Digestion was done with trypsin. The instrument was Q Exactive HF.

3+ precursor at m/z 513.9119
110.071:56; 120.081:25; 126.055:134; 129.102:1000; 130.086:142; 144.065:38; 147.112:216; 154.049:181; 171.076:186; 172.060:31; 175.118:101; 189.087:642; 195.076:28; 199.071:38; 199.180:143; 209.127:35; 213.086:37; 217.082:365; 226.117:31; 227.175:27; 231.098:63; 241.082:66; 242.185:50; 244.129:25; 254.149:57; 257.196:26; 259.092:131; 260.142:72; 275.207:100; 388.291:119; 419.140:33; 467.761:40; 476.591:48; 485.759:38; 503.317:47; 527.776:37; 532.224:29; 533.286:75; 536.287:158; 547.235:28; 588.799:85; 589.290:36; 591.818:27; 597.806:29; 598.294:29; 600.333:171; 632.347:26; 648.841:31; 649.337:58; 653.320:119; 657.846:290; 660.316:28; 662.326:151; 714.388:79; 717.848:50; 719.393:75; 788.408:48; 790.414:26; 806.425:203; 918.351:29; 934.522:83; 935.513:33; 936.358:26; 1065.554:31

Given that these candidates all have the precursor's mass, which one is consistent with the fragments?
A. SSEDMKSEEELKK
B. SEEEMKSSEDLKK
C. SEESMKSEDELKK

B fits best. Number of matched b and y ions: 4 for A, 13 for B and 6 for C.

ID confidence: high, 99%
Fragment ions: 129.102 [y(1)-H2O] | 130.086 [y(1)-NH3] | 147.112 [y(1)] | 189.087 [a(2)] | 199.071 [b(2)-H2O] | 217.082 [b(2)] | 231.098 [int. EE-CO] | 241.082 [int. EE-H2O] | 242.185 [int. LK] | 257.196 [y(2)-H2O] | 259.092 [int. EE] | 260.142 [int. MK] | 275.207 [y(2)] | 388.291 [y(3)] | 419.140 [int. SSED] | 467.761 [y(8) 2+] | 503.317 [y(4)] | 533.286 [y(9) 2+] | 588.799 [y(10)-H2O 2+] | 589.290 [y(10)-NH3 2+] | 597.806 [y(10) 2+] | 653.320 [y(11)-H2O 2+] | 662.326 [y(11) 2+] | 717.848 [y(12)-H2O 2+] | 719.393 [y(6)] | 788.408 [y(7)-H2O] | 806.425 [y(7)] | 934.522 [y(8)] | 1065.554 [y(9)]